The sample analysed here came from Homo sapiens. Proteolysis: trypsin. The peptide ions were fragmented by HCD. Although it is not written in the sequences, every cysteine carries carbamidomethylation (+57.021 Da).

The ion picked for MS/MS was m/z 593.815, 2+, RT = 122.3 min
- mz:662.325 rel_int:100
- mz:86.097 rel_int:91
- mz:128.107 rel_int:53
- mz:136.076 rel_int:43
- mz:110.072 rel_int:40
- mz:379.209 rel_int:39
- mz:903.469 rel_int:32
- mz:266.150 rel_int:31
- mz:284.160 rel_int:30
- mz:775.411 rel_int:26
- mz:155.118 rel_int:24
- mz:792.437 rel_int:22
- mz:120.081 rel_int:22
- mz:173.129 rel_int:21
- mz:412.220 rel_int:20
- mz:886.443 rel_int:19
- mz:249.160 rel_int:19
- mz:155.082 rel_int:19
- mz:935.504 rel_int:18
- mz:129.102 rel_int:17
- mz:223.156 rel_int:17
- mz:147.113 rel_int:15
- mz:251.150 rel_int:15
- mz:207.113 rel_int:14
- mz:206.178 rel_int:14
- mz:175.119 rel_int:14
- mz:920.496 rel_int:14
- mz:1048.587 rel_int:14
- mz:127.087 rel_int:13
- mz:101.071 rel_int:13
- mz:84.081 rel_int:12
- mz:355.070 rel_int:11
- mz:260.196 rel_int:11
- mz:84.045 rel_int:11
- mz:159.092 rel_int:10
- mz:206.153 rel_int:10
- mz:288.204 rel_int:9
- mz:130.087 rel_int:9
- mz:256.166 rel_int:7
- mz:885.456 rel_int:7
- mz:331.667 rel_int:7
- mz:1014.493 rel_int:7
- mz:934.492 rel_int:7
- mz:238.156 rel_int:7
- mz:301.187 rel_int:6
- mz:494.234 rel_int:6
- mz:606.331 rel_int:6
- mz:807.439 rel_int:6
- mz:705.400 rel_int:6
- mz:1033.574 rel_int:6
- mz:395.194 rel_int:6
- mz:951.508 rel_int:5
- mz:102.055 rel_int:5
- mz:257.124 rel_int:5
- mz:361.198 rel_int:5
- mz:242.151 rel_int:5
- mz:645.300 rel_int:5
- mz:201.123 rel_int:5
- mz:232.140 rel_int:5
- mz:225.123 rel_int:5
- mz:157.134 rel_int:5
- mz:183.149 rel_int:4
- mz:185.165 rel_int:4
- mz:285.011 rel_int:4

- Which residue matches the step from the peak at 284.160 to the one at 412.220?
  The separation is 128.060, consistent with glutamine (Q) at residue mass 128.059.

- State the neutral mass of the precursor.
  Subtract 1.00728 from the m/z and multiply the result by 2: 1185.615 Da.

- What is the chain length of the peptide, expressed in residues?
  10 residues.

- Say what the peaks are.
  175.12,y1 +R
232.14,y2 +G
379.21,y3 +F
494.23,y4 +D
662.33,y6 +PA
331.67,y6 2+
775.41,y7 +L
903.47,y8 +Q
284.16,b2 +[+42.0106]-LQ
412.22,b3 +Q
361.20,y3-H2O
645.30,y6-NH3
885.46,y8-H2O
886.44,y8-NH3
1014.49,y9-NH3
266.15,b2-H2O
395.19,b3-NH3
128.11,a1
256.17,a2
242.15,QL internal
257.12,QQ internal
84.05,Q-NH3 immonium
86.10,L/I immonium
101.07,Q immonium
120.08,F immonium

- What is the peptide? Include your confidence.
  1. [+42.0106]-LQQLPADFGR, probability 0.99

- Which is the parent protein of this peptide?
  Leucine-rich repeat-containing protein 59 (LRRC59, Q96AG4), residues 74 to 83.

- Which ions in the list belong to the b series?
  b2 and b3.

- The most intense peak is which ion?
  The signal at m/z 662.325 corresponds to y6, namely the last 6 residues (PADFGR), charge 1+.